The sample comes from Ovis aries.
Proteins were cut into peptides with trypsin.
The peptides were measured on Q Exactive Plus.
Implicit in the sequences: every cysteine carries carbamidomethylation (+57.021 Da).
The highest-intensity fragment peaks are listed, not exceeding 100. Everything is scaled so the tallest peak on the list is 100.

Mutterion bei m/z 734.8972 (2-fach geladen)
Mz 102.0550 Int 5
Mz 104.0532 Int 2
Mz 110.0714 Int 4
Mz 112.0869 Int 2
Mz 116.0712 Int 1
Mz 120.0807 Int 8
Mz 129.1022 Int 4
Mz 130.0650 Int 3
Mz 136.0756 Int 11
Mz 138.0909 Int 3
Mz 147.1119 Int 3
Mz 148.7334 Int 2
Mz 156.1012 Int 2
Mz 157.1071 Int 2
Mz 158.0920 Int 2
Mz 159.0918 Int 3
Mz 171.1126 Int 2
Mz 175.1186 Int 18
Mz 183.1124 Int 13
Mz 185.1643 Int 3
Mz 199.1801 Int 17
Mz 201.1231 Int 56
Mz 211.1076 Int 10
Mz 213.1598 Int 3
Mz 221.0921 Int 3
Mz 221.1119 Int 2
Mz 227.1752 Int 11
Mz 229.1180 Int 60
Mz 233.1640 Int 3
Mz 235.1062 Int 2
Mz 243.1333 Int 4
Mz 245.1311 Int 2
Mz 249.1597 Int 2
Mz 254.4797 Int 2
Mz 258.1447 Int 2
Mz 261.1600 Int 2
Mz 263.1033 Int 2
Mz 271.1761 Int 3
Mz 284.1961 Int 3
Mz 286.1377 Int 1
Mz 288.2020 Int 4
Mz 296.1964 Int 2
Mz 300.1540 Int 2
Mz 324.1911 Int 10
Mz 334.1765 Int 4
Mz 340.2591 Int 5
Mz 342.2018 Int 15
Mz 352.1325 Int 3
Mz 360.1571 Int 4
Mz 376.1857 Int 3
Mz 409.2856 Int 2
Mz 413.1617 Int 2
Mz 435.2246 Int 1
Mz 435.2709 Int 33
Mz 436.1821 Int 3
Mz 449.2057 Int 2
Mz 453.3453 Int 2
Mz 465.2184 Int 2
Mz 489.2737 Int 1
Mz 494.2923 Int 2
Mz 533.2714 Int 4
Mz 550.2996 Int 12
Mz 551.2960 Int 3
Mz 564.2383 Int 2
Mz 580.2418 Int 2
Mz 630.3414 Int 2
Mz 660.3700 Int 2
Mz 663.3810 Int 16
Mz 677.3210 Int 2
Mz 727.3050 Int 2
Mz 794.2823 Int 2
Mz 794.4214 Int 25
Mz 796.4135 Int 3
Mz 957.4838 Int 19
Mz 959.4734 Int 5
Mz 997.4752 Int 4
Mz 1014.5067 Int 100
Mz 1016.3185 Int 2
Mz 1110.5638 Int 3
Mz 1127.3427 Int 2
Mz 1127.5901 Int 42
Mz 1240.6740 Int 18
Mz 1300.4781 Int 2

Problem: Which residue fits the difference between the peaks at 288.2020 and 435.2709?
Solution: Spacing 147.0689 -> phenylalanine (F), residue mass 147.0684.

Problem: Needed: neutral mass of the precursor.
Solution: Taking the proton mass 1.00728 off the m/z and then multiplying by 2 gives 1467.780 Da.

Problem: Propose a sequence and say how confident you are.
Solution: EVLLGYMLDFIR
Confidence: 0.99

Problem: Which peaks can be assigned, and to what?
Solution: [(102.06, "a1"), (104.05, "Imm-M"), (112.09, "Imm-R-17"), (120.08, "Imm-F"), (136.08, "Imm-Y"), (157.11, "y1-18"), (158.09, "y1-17"), (171.11, "internal-LG"), (175.12, "y1"), (185.16, "internal-VL-28"), (199.18, "internal-LL-28"), (201.12, "a2"), (211.11, "b2-18"), (213.16, "internal-VL"), (221.09, "internal-GY"), (227.18, "internal-LL"), (229.12, "b2"), (233.16, "internal-FI-28"), (235.11, "internal-DF-28"), (245.13, "internal-ML"), (261.16, "internal-FI"), (263.10, "internal-DF"), (271.18, "y2-17"), (284.20, "internal-LLG"), (288.20, "y2"), (324.19, "b3-18"), (334.18, "internal-LGY"), (342.20, "b3"), (352.13, "internal-GYM"), (360.16, "internal-MLD"), (376.19, "internal-LDF"), (435.27, "y3"), (465.22, "internal-LGYM"), (489.27, "internal-LDFI"), (494.29, "b5-18"), (533.27, "y4-17"), (550.30, "y4"), (663.38, "y5"), (794.42, "y6"), (957.48, "y7"), (997.48, "y8-17"), (1014.51, "y8"), (1110.56, "y9-17"), (1127.59, "y9"), (1240.67, "y10")]